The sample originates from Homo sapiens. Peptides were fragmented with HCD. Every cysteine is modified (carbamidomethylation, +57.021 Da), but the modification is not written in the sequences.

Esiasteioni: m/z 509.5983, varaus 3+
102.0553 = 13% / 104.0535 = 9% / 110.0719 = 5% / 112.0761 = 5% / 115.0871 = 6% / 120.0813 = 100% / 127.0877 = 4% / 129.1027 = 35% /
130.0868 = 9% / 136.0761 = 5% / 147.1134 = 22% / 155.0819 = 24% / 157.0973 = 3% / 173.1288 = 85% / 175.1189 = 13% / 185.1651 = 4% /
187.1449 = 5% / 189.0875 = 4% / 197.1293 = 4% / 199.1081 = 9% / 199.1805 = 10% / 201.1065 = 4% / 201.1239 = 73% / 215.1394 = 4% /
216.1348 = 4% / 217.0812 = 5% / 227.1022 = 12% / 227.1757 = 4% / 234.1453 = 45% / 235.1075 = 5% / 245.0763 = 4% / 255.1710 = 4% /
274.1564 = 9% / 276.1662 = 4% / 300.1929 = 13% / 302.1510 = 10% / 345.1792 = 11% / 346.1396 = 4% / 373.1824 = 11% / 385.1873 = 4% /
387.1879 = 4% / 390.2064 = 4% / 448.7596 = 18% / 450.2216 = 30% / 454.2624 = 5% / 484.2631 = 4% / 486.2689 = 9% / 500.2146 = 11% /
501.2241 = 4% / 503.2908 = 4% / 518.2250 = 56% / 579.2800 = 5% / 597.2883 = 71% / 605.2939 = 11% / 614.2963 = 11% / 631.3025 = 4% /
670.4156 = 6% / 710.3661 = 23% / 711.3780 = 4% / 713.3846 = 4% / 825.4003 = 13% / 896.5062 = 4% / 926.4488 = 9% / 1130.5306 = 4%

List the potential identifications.
SLVPGFTDIFSESK
How sure: 0.99
Also possible: -

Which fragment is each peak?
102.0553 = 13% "imm. E" / 104.0535 = 9% "none" / 110.0719 = 5% "none" / 112.0761 = 5% "none" / 115.0871 = 6% "none" / 120.0813 = 100% "imm. F" / 127.0877 = 4% "internal PG-CO" / 129.1027 = 35% "y1-H2O" /
130.0868 = 9% "y1-NH3" / 136.0761 = 5% "none" / 147.1134 = 22% "y1" / 155.0819 = 24% "internal PG" / 157.0973 = 3% "none" / 173.1288 = 85% "a2" / 175.1189 = 13% "none" / 185.1651 = 4% "none" /
187.1449 = 5% "none" / 189.0875 = 4% "internal TD-CO" / 197.1293 = 4% "internal VP" / 199.1081 = 9% "none" / 199.1805 = 10% "none" / 201.1065 = 4% "none" / 201.1239 = 73% "b2" / 215.1394 = 4% "none" /
216.1348 = 4% "y2-H2O" / 217.0812 = 5% "internal TD" / 227.1022 = 12% "none" / 227.1757 = 4% "none" / 234.1453 = 45% "y2" / 235.1075 = 5% "internal FS" / 245.0763 = 4% "none" / 255.1710 = 4% "none" /
274.1564 = 9% "none" / 276.1662 = 4% "none" / 300.1929 = 13% "b3" / 302.1510 = 10% "internal PGF" / 345.1792 = 11% "y3-H2O" / 346.1396 = 4% "none" / 373.1824 = 11% "none" / 385.1873 = 4% "none" /
387.1879 = 4% "none" / 390.2064 = 4% "none" / 448.7596 = 18% "none" / 450.2216 = 30% "y4" / 454.2624 = 5% "b5" / 484.2631 = 4% "none" / 486.2689 = 9% "none" / 500.2146 = 11% "none" /
501.2241 = 4% "none" / 503.2908 = 4% "none" / 518.2250 = 56% "internal PGFTD" / 579.2800 = 5% "y5-H2O" / 597.2883 = 71% "y5" / 605.2939 = 11% "y11-H2O(2+)" / 614.2963 = 11% "y11(2+)" / 631.3025 = 4% "none" /
670.4156 = 6% "none" / 710.3661 = 23% "y6" / 711.3780 = 4% "y13-H2O(2+)" / 713.3846 = 4% "none" / 825.4003 = 13% "y7" / 896.5062 = 4% "none" / 926.4488 = 9% "y8" / 1130.5306 = 4% "y10"